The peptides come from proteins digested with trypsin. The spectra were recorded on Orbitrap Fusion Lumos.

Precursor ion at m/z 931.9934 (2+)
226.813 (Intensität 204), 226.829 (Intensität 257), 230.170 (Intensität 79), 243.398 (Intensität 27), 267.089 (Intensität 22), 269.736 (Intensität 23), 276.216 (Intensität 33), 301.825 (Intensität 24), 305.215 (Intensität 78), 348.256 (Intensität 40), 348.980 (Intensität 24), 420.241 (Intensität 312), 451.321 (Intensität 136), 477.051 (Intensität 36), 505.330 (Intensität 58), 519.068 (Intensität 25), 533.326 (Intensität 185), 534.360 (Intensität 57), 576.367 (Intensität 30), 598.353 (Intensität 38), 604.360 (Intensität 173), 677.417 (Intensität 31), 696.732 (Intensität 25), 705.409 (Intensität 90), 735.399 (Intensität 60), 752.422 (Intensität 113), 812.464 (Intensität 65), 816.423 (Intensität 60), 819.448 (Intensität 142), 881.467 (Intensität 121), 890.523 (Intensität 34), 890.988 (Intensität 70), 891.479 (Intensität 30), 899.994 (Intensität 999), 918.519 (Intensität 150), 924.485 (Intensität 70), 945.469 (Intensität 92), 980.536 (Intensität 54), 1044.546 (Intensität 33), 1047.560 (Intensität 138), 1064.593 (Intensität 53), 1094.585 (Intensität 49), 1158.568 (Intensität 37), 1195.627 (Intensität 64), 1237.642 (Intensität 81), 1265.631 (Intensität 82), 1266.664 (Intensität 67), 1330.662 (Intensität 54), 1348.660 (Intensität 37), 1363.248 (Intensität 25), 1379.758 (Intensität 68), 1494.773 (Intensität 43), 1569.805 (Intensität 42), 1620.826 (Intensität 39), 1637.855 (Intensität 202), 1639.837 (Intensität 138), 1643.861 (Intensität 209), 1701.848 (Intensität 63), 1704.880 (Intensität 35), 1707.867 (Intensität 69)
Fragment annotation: 451.32 is y1, 598.35 is y2, 816.42 is y3, 945.47 is y4, 1044.55 is y5, 1158.57 is y6, 1330.66 is y8, 420.24 is b1, 533.33 is b2, 604.36 is b3, 705.41 is b4, 819.45 is b5, 918.52 is b6, 1047.56 is b7, 1265.63 is b8, 534.36 is y2-CH4SO, 752.42 is y3-CH4SO, 881.47 is y4-CH4SO, 980.54 is y5-CH4SO, 1094.59 is y6-CH4SO, 1195.63 is y7-CH4SO, 1266.66 is y8-CH4SO, 1348.66 is b9-CH4SO, 505.33 is a2, 576.37 is a3, 677.42 is a4, 890.52 is a6, 1237.64 is a8, 899.99 is parent-CH4SO²⁺, 305.22 is tag ion
Ranking: {"[TMTpro]-DIATNVEW[Dioxidation]M[Oxidation]K[TMTpro]": "90%"}
Bonds covered: 9 of 9
Species: Bdellovibrio bacteriovorus